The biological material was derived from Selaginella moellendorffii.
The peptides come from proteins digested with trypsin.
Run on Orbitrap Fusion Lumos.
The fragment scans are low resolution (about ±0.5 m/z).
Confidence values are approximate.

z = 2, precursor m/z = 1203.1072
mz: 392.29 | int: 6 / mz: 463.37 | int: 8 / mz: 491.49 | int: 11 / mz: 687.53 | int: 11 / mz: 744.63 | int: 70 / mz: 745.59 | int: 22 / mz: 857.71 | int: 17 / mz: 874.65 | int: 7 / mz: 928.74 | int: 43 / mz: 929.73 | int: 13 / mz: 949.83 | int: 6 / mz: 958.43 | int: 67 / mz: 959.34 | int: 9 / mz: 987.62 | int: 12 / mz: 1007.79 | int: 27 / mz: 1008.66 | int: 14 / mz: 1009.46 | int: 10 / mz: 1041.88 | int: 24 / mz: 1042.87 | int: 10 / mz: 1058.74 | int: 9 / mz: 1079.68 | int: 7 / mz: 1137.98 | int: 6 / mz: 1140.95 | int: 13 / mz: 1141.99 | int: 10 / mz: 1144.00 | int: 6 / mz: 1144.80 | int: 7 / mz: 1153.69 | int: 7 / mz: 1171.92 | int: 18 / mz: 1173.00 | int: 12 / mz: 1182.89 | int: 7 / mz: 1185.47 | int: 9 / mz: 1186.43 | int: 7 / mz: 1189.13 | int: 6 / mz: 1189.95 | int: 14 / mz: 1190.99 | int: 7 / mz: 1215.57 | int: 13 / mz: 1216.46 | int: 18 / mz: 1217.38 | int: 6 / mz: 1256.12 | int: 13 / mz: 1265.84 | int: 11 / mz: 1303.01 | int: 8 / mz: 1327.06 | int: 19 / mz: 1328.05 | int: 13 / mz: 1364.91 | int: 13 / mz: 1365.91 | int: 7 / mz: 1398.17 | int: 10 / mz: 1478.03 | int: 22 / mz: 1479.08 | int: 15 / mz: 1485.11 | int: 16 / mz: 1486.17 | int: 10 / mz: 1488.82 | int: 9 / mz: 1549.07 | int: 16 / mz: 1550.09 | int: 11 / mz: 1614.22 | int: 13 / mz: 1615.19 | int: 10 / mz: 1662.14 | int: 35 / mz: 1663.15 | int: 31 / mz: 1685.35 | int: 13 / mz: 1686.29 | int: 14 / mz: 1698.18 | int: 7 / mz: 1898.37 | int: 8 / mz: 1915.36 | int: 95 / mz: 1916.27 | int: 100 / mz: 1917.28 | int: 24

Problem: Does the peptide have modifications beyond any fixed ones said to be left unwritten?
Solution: No.

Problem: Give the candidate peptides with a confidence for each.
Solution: MPYVPGFESAGEVIAIGPGVTDAK, probability 99%

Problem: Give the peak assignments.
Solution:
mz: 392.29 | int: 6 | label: b3+ / mz: 463.37 | int: 8 | label: ? / mz: 491.49 | int: 11 | label: b4+ / mz: 687.53 | int: 11 | label: y7+ / mz: 744.63 | int: 70 | label: y8+ / mz: 745.59 | int: 22 | label: y8+ isotope / mz: 857.71 | int: 17 | label: y9+ / mz: 874.65 | int: 7 | label: ? / mz: 928.74 | int: 43 | label: y10+ / mz: 929.73 | int: 13 | label: y10+ isotope / mz: 949.83 | int: 6 | label: ? / mz: 958.43 | int: 67 | label: y20++ / mz: 959.34 | int: 9 | label: ? / mz: 987.62 | int: 12 | label: ? / mz: 1007.79 | int: 27 | label: y21++ / mz: 1008.66 | int: 14 | label: ? / mz: 1009.46 | int: 10 | label: ? / mz: 1041.88 | int: 24 | label: y11+ / mz: 1042.87 | int: 10 | label: y11+ isotope / mz: 1058.74 | int: 9 | label: ? / mz: 1079.68 | int: 7 | label: b10+ / mz: 1137.98 | int: 6 | label: y23++ / mz: 1140.95 | int: 13 | label: y12+ / mz: 1141.99 | int: 10 | label: y12+ isotope / mz: 1144.00 | int: 6 | label: ? / mz: 1144.80 | int: 7 | label: ? / mz: 1153.69 | int: 7 | label: ? / mz: 1171.92 | int: 18 | label: ? / mz: 1173.00 | int: 12 | label: ? / mz: 1182.89 | int: 7 | label: ? / mz: 1185.47 | int: 9 | label: ? / mz: 1186.43 | int: 7 | label: ? / mz: 1189.13 | int: 6 | label: ? / mz: 1189.95 | int: 14 | label: ? / mz: 1190.99 | int: 7 | label: ? / mz: 1215.57 | int: 13 | label: ? / mz: 1216.46 | int: 18 | label: ? / mz: 1217.38 | int: 6 | label: ? / mz: 1256.12 | int: 13 | label: ? / mz: 1265.84 | int: 11 | label: b12+ / mz: 1303.01 | int: 8 | label: ? / mz: 1327.06 | int: 19 | label: y14+ / mz: 1328.05 | int: 13 | label: y14+ isotope / mz: 1364.91 | int: 13 | label: b13+ / mz: 1365.91 | int: 7 | label: b13+ isotope / mz: 1398.17 | int: 10 | label: y15+ / mz: 1478.03 | int: 22 | label: b14+ / mz: 1479.08 | int: 15 | label: b14+ isotope / mz: 1485.11 | int: 16 | label: y16+ / mz: 1486.17 | int: 10 | label: y16+ isotope / mz: 1488.82 | int: 9 | label: ? / mz: 1549.07 | int: 16 | label: b15+ / mz: 1550.09 | int: 11 | label: b15+ isotope / mz: 1614.22 | int: 13 | label: y17+ / mz: 1615.19 | int: 10 | label: y17+ isotope / mz: 1662.14 | int: 35 | label: b16+ / mz: 1663.15 | int: 31 | label: b16+ isotope / mz: 1685.35 | int: 13 | label: ? / mz: 1686.29 | int: 14 | label: ? / mz: 1698.18 | int: 7 | label: ? / mz: 1898.37 | int: 8 | label: y20-NH3+ / mz: 1915.36 | int: 95 | label: y20+ / mz: 1916.27 | int: 100 | label: y20+ isotope / mz: 1917.28 | int: 24 | label: ?

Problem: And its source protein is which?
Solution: Probable quinone oxidoreductase (SELMODRAFT_110768, D8S843), residues 56 to 79 (other genes whose proteins hold it: 2).

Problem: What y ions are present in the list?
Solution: y7, y8, y9, y10, y11, y12, y14, y15, y16, y17, y20, y21 and y23.